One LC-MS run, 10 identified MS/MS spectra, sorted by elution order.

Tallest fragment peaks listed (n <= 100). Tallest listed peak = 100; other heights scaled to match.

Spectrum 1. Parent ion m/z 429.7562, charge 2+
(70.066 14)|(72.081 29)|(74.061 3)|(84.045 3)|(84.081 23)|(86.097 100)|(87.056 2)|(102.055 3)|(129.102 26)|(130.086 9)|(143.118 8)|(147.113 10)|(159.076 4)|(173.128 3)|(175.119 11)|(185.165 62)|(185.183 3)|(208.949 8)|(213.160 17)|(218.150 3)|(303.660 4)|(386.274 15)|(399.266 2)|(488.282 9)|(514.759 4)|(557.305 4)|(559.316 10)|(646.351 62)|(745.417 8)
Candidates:
* IVSAGGNLK, probability 99%
Modifications: none | Backbone bonds with an ion: 5 of 8
Peaks accounted for:
| m/z | ion |
|---|---|
| 86.097 | immonium L/I |
| 185.165 | a2 |
| 646.351 | y7 |
| 72.081 | immonium V |
| 129.102 | y1-18 |
| 84.081 | immonium K-17 |
| 213.160 | b2 |
| 147.113 | y1 |
| 559.316 | y6 |
| 130.086 | y1-17 |
| 488.282 | y5 |
| 745.417 | y8 |
| 159.076 | internal SA |
| 87.056 | immonium N |

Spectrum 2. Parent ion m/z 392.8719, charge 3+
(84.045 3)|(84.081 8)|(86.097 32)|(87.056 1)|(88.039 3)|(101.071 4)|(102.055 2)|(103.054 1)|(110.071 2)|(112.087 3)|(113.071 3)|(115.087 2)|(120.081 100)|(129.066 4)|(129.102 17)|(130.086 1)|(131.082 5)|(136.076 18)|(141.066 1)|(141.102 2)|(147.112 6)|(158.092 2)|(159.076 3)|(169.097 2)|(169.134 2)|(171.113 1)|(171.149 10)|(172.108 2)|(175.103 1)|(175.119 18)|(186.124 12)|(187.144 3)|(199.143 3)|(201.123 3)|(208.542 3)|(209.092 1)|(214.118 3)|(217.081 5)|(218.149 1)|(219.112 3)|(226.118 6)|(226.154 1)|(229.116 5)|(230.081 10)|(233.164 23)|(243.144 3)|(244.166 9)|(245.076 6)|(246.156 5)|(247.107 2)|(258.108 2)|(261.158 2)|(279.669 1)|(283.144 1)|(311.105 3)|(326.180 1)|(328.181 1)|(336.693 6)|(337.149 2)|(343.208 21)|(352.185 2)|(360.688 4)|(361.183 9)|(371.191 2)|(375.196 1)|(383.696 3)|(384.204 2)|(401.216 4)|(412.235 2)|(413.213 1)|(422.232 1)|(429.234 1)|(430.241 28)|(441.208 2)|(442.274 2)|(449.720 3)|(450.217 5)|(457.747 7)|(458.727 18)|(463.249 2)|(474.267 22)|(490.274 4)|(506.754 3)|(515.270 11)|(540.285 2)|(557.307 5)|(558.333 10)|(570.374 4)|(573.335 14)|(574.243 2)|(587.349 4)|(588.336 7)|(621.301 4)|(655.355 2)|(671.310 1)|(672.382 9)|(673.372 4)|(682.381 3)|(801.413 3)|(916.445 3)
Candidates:
* FLDENKSPAR, probability 99%
Modifications: none | Backbone bonds with an ion: 9 of 9
Peaks accounted for:
| m/z | ion |
|---|---|
| 120.081 | immonium F |
| 86.097 | immonium L/I |
| 430.241 | y4 |
| 233.164 | a2 |
| 343.208 | y3 |
| 458.727 | y8^2+ |
| 175.119 | y1 |
| 515.270 | y9^2+ |
| 558.333 | y5 |
| 672.382 | y6 |
| 84.081 | immonium K-17 |
| 245.076 | internal DE |
| 336.693 | y6^2+ |
| 217.081 | internal DE-28 |
| 450.217 | y8-17^2+ |
| 246.156 | y2 |
| 229.116 | internal LD |
| 401.216 | y7^2+ |
| 506.754 | y9-17^2+ |
| 84.045 | immonium E-18 |
| 243.144 | internal NK |
| 88.039 | immonium D |
| 449.720 | y8-18^2+ |
| 201.123 | internal LD-28 |
| 112.087 | immonium R-17 |
| 916.445 | y8 |
| 801.413 | y7 |
| 655.355 | y6-17 |
| 261.158 | b2 |
| 169.097 | internal PA |
| 158.092 | y1-17 |
| 141.102 | internal PA-28 |
| 172.108 | y3^2+ |
| 102.055 | immonium E |
| 412.235 | y4-18 |
| 87.056 | immonium N |
| 328.181 | y6-17^2+ |
| 413.213 | y4-17 |
| 326.180 | y3-17 |
| 279.669 | y5^2+ |

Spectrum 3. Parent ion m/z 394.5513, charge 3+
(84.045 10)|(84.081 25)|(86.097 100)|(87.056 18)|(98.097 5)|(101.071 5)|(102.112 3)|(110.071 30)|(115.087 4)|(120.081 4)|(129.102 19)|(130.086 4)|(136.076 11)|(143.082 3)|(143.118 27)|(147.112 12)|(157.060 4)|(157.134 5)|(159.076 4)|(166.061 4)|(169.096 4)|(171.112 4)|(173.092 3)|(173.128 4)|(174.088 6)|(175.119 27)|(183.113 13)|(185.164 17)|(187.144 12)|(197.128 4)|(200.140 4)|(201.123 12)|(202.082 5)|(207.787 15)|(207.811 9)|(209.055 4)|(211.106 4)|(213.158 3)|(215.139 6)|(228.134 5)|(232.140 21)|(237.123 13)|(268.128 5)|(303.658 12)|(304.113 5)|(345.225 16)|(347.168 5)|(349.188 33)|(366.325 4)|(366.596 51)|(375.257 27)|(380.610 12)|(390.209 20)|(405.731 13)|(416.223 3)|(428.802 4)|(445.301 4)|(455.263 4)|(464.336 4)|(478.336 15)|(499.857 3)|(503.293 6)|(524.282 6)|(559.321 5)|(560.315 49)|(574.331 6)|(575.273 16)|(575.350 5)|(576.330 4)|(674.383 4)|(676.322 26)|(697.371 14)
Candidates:
* NSAVIHGIGGTR, probability 99%
Modifications: none | Backbone bonds with an ion: 8 of 11
Peaks accounted for:
| m/z | ion |
|---|---|
| 86.097 | immonium L/I |
| 560.315 | y6 |
| 349.188 | y7^2+ |
| 110.071 | immonium H |
| 175.119 | y1 |
| 390.209 | y4 |
| 87.056 | a1 |
| 697.371 | y7 |
| 405.731 | y8^2+ |
| 503.293 | y5 |
| 174.088 | a2 |
| 202.082 | b2 |
| 228.134 | internal GIG |
| 455.263 | y9^2+ |
| 416.223 | b9-18^2+ |

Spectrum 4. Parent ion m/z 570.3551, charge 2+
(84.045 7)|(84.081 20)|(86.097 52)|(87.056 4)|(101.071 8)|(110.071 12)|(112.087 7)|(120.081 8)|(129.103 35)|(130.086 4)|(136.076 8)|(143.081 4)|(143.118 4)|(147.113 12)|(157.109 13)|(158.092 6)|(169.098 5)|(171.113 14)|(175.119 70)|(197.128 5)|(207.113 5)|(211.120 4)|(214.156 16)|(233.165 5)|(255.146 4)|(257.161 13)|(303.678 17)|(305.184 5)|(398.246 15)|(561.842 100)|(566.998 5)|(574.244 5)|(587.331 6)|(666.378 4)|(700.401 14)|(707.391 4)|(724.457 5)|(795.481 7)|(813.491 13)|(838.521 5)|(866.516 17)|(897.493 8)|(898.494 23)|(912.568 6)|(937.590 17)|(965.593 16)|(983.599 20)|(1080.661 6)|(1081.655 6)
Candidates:
* RAVLLGNAAVR, probability 99%
Modifications: none | Backbone bonds with an ion: 9 of 10
Peaks accounted for:
| m/z | ion |
|---|---|
| 561.842 | parent-17^2+ |
| 175.119 | y1 |
| 86.097 | immonium L/I |
| 983.599 | y10 |
| 937.590 | a10 |
| 866.516 | b9 |
| 965.593 | b10 |
| 398.246 | b8^2+ |
| 171.113 | internal AV |
| 700.401 | y7 |
| 257.161 | y2-17 |
| 157.109 | y1-18 |
| 813.491 | y8 |
| 112.087 | immonium R-17 |
| 795.481 | b8 |
| 912.568 | y9 |
| 158.092 | y1-17 |
| 587.331 | y6 |
| 838.521 | a9 |
| 724.457 | b7 |
| 87.056 | immonium N |
| 143.118 | internal AV-28 |
| 211.120 | b2-17 |
| 143.081 | internal AA |

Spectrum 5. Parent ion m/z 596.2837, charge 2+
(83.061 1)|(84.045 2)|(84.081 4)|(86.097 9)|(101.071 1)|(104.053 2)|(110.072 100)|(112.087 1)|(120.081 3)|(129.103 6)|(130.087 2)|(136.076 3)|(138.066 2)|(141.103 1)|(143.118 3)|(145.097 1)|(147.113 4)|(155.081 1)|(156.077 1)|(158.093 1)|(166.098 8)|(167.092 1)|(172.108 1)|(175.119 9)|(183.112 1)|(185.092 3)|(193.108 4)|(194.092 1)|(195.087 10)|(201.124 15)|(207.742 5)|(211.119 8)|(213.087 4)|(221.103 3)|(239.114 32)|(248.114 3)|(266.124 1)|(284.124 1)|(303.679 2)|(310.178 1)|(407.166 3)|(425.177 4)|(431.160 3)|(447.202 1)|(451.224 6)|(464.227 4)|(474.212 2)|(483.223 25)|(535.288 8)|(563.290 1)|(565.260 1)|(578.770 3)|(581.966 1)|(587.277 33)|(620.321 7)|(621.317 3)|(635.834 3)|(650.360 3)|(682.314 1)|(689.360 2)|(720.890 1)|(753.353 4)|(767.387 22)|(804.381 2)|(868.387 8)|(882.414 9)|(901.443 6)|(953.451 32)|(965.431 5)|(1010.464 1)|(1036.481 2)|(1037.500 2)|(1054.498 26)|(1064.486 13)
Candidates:
* HTADFGVTMGR, probability 99%
Modifications: none | Backbone bonds with an ion: 7 of 10
Peaks accounted for:
| m/z | ion |
|---|---|
| 110.072 | immonium H |
| 587.277 | parent-18^2+ |
| 239.114 | b2 |
| 953.451 | y9 |
| 1054.498 | y10 |
| 767.387 | y7 |
| 201.124 | internal VT |
| 175.119 | y1 |
| 882.414 | y8 |
| 211.119 | a2 |
| 620.321 | y6 |
| 464.227 | y4 |
| 425.177 | b4 |
| 407.166 | b4-18 |
| 221.103 | b2-18 |
| 120.081 | immonium F |
| 104.053 | immonium M |
| 1036.481 | y10-18 |
| 447.202 | y4-17 |
| 158.093 | y1-17 |
| 112.087 | immonium R-17 |
| 183.112 | internal VT-18 |

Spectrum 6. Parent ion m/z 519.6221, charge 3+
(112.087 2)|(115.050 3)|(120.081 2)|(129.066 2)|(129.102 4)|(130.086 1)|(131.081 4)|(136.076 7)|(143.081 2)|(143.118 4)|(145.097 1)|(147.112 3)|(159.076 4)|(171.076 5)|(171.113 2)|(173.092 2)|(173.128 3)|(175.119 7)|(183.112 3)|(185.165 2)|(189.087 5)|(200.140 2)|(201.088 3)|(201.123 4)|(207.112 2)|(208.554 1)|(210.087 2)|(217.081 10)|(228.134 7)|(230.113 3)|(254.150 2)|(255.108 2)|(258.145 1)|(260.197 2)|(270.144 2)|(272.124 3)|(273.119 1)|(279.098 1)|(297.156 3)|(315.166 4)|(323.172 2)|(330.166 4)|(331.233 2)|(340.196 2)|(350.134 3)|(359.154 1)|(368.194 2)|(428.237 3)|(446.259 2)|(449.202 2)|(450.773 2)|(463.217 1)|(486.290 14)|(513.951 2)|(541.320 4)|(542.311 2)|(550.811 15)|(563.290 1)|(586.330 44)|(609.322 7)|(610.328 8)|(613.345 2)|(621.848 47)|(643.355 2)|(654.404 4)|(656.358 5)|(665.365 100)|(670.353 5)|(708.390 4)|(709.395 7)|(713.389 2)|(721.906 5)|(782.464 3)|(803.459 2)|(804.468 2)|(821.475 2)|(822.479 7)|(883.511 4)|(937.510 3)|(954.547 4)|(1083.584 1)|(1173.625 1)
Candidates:
* GGLSAAEATQLINRR, probability 99%
Modifications: none | Backbone bonds with an ion: 8 of 14
Peaks accounted for:
| m/z | ion |
|---|---|
| 665.365 | y12^2+ |
| 621.848 | y11^2+ |
| 586.330 | y10^2+ |
| 550.811 | y9^2+ |
| 486.290 | y8^2+ |
| 228.134 | b3 |
| 175.119 | y1 |
| 721.906 | y13^2+ |
| 656.358 | y12-18^2+ |
| 201.123 | internal LS |
| 143.118 | internal GL-28 |
| 159.076 | internal SA |
| 883.511 | y7-17 |
| 541.320 | y4-17 |
| 131.081 | internal SA-28 |
| 654.404 | y5-17 |
| 954.547 | y8-17 |
| 315.166 | b4 |
| 230.113 | internal TQ |
| 428.237 | y3-17 |
| 173.128 | internal LS-28 |
| 201.088 | internal AE |
| 782.464 | y6-17 |
| 272.124 | internal AAE |
| 115.050 | b2 |
| 297.156 | b4-18 |
| 183.112 | internal LS-18 |
| 200.140 | a3 |
| 112.087 | immonium R-17 |
| 713.389 | y13-17^2+ |
| 368.194 | b5-18 |
| 173.092 | internal AT |
| 171.113 | internal GL |
| 450.773 | y7^2+ |
| 143.081 | internal AA |
| 513.951 | parent-17^3+ |
| 145.097 | internal AT-28 |
| 258.145 | internal GLS |
| 1083.584 | y9-17 |
| 359.154 | internal SAAE |

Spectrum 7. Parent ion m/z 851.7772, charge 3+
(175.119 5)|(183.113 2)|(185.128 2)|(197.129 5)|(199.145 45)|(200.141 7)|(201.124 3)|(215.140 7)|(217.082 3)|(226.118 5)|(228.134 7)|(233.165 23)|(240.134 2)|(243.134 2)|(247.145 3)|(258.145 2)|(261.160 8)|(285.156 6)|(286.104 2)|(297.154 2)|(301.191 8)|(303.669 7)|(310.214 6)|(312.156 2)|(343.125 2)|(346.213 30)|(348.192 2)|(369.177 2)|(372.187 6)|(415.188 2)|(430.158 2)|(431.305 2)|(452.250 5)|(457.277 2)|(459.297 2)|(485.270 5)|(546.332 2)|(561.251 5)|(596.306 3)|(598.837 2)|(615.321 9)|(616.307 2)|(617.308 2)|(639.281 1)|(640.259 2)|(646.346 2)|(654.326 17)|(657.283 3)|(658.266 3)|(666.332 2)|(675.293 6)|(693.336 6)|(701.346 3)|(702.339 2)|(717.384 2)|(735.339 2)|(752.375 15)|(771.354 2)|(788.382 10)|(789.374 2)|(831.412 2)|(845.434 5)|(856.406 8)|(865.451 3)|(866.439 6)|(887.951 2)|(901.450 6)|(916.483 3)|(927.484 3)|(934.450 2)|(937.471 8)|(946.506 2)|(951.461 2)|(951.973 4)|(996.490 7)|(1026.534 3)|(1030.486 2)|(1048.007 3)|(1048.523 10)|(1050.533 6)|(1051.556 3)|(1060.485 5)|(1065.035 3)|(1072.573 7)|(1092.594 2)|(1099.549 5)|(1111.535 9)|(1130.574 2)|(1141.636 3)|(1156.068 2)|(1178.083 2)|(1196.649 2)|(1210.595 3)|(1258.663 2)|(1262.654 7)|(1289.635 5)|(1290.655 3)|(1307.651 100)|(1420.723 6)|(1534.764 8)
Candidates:
* VVFISSESGLNIPVDMIHYGFTK, probability 99%
Modifications: none | Backbone bonds with an ion: 14 of 22
Peaks accounted for:
| m/z | ion |
|---|---|
| 1307.651 | y11 |
| 199.145 | b2 |
| 346.213 | b3 |
| 233.165 | internal FI-28 |
| 654.326 | y11^2+ |
| 752.375 | y6 |
| 1111.535 | y9 |
| 615.321 | y5 |
| 1534.764 | y13 |
| 261.160 | internal FI |
| 200.141 | internal LN-28 |
| 996.490 | y8 |
| 228.134 | internal LN |
| 285.156 | internal GLN |
| 310.214 | internal IPV |
| 693.336 | internal PVDMIH |
| 1420.723 | y12 |
| 372.187 | internal SGLN |
| 197.129 | internal PV |
| 452.250 | y4 |
| 1289.635 | y11-18 |
| 951.973 | y17-18^2+ |
| 217.082 | internal SE |
| 201.124 | internal IS |
| 1048.007 | y19^2+ |
| 1210.595 | y10 |
| 1051.556 | b19^2+ |
| 865.451 | y7 |
| 247.145 | internal VF |
| 1178.083 | y21^2+ |
| 312.156 | internal PVD |
| 240.134 | internal SGL-18 |
| 348.192 | internal FIS |
| 183.113 | internal IS-18 |
| 887.951 | y16-17^2+ |
| 735.339 | y6-17 |
| 258.145 | internal SGL |
| 831.412 | b8-18 |
| 459.297 | b4 |
| 546.332 | b5 |
| 431.305 | a4 |

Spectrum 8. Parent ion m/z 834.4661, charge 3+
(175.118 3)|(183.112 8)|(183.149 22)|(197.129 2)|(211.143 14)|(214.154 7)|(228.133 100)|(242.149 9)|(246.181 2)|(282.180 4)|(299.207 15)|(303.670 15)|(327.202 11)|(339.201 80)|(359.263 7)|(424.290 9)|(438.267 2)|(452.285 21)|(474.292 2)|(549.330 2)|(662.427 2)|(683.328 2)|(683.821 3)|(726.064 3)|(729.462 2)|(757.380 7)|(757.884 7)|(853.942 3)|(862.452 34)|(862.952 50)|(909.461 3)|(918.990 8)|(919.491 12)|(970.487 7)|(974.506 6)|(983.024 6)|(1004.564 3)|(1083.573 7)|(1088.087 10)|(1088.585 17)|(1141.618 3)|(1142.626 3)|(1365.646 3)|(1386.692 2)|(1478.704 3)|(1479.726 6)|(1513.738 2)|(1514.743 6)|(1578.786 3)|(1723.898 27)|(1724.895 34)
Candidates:
* GVAVPIQIPIGAEDHFQGVVDLVK, probability 99%
Modifications: none | Backbone bonds with an ion: 11 of 23
Peaks accounted for:
| m/z | ion |
|---|---|
| 228.133 | b3 |
| 339.201 | internal PIQ |
| 862.952 | y16^2+ isotope |
| 862.452 | y16^2+ |
| 1724.895 | y16 isotope |
| 1723.898 | y16 |
| 452.285 | internal PIQI |
| 1088.585 | y20^2+ isotope |
| 299.207 | a4 |
| 919.491 | y17^2+ isotope |
| 327.202 | b4 |
| 1088.087 | y20^2+ |
| 242.149 | internal IGA |
| 918.990 | y17^2+ |
| 359.263 | y3 |
| 757.884 | y14^2+ isotope |
| 757.380 | y14^2+ |
| 974.506 | y18-17^2+ |
| 983.024 | y18^2+ |
| 1142.626 | y10 isotope |
| 1004.564 | y9 |
| 853.942 | y16-17^2+ |
| 1141.618 | y10 |
| 246.181 | y2 |
| 1513.738 | y14 |
| 474.292 | y4 |
| 438.267 | internal VPIQ |

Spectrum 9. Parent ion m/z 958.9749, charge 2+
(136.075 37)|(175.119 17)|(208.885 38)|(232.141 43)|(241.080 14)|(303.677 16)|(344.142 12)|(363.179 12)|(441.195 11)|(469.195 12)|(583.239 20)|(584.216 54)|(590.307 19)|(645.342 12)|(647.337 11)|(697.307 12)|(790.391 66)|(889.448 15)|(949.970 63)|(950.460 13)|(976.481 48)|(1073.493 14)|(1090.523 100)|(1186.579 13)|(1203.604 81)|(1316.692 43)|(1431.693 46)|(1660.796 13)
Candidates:
* QEDLDLLNSVAENIMGR, probability 99%
Modifications: none | Backbone bonds with an ion: 10 of 16
Peaks accounted for:
| m/z | ion |
|---|---|
| 1090.523 | y10 |
| 1203.604 | y11 |
| 790.391 | y7 |
| 949.970 | parent-18^2+ |
| 584.216 | b5-17 |
| 976.481 | y9 |
| 1316.692 | y12 |
| 232.141 | y2 |
| 583.239 | b5-18 |
| 590.307 | y5 |
| 175.119 | y1 |
| 889.448 | y8 |
| 241.080 | b2-17 |
| 1073.493 | y10-17 |
| 1186.579 | y11-17 |
| 950.460 | parent-17^2+ |
| 697.307 | b6-17 |
| 363.179 | y3 |
| 469.195 | b4-17 |
| 344.142 | internal DLD |

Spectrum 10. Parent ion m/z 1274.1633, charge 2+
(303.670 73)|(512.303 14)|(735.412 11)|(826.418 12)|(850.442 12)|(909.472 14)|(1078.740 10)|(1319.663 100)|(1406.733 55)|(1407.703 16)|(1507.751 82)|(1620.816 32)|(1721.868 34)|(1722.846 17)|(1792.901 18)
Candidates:
* ALVDLDQATLTSPQMLDVFNTVR, probability 90%
Modifications: none | Backbone bonds with an ion: 9 of 22
Peaks accounted for:
| m/z | ion |
|---|---|
| 1319.663 | y11 |
| 1507.751 | y13 |
| 1406.733 | y12 |
| 1721.868 | y15 |
| 1620.816 | y14 |
| 1792.901 | y16 |
| 512.303 | b5 |
| 909.472 | b9-18 |
| 826.418 | b8 |
| 850.442 | y7 |
| 735.412 | y6 |

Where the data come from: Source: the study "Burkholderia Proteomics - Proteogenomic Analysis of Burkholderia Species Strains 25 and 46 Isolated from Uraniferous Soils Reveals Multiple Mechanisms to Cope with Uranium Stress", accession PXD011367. The specimen is from Burkholderia sp. H5.7(2011). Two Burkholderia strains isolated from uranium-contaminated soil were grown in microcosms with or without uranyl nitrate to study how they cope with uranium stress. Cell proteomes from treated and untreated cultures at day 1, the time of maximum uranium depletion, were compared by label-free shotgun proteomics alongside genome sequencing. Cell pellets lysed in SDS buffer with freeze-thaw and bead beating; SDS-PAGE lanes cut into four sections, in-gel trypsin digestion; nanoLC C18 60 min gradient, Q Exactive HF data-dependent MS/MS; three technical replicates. Conditions of this sample: strain: SRS-46; genome: SAMN08567954; material: cells; treatment: uranyl nitrate; dose: 1000 µM uranium; time: 1 day; medium: 4 M medium with 0.04% yeast extract. Digested with trypsin.